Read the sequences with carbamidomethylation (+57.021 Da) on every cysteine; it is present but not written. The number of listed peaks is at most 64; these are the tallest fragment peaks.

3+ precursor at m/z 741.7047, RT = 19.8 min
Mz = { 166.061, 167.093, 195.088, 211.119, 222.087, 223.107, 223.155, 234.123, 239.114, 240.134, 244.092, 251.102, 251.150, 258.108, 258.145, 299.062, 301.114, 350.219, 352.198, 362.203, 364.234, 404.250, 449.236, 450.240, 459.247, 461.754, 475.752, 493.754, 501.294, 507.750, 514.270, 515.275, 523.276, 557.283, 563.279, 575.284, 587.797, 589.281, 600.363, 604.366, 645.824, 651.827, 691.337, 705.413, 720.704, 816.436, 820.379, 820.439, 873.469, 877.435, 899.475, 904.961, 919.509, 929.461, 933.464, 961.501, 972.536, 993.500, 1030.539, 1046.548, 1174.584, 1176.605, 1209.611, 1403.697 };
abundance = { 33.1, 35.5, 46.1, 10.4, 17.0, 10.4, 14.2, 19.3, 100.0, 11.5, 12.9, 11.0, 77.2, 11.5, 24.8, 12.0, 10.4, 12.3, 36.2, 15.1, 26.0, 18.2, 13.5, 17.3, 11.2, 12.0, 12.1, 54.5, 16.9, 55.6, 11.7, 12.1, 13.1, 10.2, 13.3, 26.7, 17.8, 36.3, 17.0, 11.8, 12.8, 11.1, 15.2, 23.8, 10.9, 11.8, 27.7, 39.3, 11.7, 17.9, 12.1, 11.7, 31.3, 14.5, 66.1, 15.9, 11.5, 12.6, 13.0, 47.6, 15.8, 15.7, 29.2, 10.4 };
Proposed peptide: THLM[+15.9949]HAIGHYILEQNSSQK
P(correct): 99%
Competing matches: none close
Mods: oxidation on M4
Formula: C96H151N29O30S
Backbone bonds with an ion: 12 of 18
From protein: Chromosomal replication initiator protein DnaA (dnaA, A3DHZ4)
Organism: Acetivibrio thermocellus
Marked peaks: a(2) = 211.119, b(2) = 239.114, y(2)-NH3 = 258.145, b(3) = 352.198, y(3) = 362.203, y(4) = 449.236, b(9)++ = 507.750, y(5) = 563.279, b(10)++ = 589.281, b(11)++ = 645.824, y(6) = 691.337, y(7) = 820.379, b(8) = 877.435, y(8) = 933.464, y(9) = 1046.548, y(10) = 1209.611, y(12) = 1403.697

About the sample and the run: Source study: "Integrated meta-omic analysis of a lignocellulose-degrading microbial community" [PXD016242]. Experimental condition: organism: SEM1b microbial consortium (Ruminiclostridium thermocellum, Coprothermobacter proteolyticus, Methanothermobacter thermautotrophicus and others); material: cells from culture; medium: spruce cellulose medium; time: 23 h. Protease for the digest: trypsin. Instrument used: Q Exactive. Fragmentation used: HCD.